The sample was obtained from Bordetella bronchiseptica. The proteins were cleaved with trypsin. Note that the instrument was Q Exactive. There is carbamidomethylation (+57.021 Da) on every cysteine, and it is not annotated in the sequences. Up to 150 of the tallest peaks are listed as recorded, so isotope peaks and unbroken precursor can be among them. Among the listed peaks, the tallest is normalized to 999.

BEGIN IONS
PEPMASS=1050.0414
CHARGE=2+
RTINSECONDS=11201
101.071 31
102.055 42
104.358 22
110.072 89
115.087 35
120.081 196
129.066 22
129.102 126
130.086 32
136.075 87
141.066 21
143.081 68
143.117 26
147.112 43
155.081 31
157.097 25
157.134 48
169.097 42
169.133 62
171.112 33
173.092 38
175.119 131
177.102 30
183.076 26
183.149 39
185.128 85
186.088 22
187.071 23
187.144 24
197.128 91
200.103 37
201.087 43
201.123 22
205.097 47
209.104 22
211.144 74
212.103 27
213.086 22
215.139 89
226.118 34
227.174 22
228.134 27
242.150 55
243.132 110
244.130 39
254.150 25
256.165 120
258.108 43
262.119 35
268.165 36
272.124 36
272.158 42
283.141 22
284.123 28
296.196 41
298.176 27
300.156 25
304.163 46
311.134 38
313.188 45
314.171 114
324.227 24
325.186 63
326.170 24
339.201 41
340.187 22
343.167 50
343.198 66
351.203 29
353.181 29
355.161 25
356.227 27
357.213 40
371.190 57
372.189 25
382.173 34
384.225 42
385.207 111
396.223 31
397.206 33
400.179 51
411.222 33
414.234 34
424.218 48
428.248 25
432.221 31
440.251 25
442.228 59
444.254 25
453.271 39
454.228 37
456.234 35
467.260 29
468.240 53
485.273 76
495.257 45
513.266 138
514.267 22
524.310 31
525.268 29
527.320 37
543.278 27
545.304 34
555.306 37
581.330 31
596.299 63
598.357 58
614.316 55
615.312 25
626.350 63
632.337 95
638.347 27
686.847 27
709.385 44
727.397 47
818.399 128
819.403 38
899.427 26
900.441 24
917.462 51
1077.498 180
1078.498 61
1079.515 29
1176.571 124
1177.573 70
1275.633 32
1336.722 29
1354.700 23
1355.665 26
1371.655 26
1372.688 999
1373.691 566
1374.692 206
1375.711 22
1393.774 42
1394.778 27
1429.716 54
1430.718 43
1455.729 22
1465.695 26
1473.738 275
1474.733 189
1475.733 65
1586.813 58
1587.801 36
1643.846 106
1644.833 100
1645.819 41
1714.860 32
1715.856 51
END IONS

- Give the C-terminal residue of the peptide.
  R (arginine).

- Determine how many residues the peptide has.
  It contains 20 residues.

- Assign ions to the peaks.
  175.119	y1
304.163	y2
432.221	y3
545.304	y4
632.337	y5
818.399	y7
917.462	y8
1077.498	y9
1176.571	y10
1275.633	y11
1372.688	y12
686.847	y12²⁺
1473.738	y13
1586.813	y14
1643.846	y15
143.081	b2
256.165	b3
385.207	b4
513.266	b6
626.350	b7
727.397	b8
1355.665	y12-NH3
1455.729	y13-H2O
495.257	b6-H2O
709.385	b8-H2O
115.087	a2
357.213	a4
485.273	a6
598.357	a7
129.066	internal AG
129.102	internal VG-CO
143.117	internal GL-CO
157.097	internal VG
157.134	internal AL-CO
169.133	internal PV-CO
171.112	internal GL
173.092	internal EA-CO
183.076	internal EA-H2O
185.128	internal AL
187.071	internal GE
187.144	internal LT-CO
197.128	internal PV
201.087	internal EA
201.123	internal SL
215.139	internal LT
242.150	internal LQ
243.132	internal LE
254.150	internal GLT-H2O
258.108	internal QE
272.158	internal GLT
296.196	internal PVV
298.176	internal TPV
314.171	internal ALE
343.198	internal AGLT
353.181	internal LQE-H2O
371.190	internal LQE
101.071	imm. Q
102.055	imm. E
514.267	b6 M+1
819.403	y7 M+1
1078.498	y9 M+1
1177.573	y10 M+1
1373.691	y12 M+1
1374.692	y12 M+2
1474.733	y13 M+1
1475.733	y13 M+2

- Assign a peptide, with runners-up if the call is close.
  AALEAGLTPVVCVGESLQER
Certainty: 99%

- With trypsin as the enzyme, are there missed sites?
  Count: 0.

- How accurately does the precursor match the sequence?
  The computed m/z is 1050.0437; the error is therefore -2.2 ppm.

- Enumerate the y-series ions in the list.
  y1, y2, y3, y4, y5, y7, y8, y9, y10, y11, y12, y13, y14 and y15.

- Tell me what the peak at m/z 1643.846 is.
  You are looking at y15 at m/z 1643.846, which corresponds to the last 15 residues (GLTPVVCVGESLQER), charge 1+.